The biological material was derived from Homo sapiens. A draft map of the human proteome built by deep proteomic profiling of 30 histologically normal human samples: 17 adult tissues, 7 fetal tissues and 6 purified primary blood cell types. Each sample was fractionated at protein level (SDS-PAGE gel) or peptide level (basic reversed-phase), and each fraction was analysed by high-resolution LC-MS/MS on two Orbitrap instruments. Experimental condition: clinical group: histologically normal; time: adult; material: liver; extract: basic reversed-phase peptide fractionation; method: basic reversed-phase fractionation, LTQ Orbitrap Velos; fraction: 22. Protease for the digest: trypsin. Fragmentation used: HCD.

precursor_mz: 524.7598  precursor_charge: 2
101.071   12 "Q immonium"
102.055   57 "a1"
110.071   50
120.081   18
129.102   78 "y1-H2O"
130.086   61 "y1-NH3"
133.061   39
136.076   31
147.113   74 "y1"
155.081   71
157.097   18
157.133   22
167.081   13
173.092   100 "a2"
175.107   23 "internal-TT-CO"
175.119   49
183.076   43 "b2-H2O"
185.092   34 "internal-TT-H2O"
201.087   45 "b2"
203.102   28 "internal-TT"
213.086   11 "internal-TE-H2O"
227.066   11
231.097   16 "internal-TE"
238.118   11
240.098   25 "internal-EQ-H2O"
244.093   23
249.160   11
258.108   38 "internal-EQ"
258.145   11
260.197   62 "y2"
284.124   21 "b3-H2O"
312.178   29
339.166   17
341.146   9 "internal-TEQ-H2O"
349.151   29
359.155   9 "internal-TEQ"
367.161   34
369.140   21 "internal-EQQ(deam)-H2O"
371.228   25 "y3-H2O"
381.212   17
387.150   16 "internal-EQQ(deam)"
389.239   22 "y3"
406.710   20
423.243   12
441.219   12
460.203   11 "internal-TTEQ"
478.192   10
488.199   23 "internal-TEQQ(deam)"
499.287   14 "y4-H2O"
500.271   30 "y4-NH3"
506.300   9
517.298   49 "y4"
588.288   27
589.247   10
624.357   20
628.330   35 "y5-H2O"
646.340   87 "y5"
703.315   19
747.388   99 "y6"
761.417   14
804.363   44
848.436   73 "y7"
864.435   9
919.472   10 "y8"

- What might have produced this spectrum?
    EATTEQQ(deam)LK (95%)

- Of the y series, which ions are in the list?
  y1, y2, y3, y4, y5, y6, y7 and y8.

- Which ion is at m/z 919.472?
  m/z 919.472 is y8: the last 8 residues (ATTEQQLK), charge 1+.

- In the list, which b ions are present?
  b2.

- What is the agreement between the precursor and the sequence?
  theoretical_mz=524.7615; error=-3.2 ppm.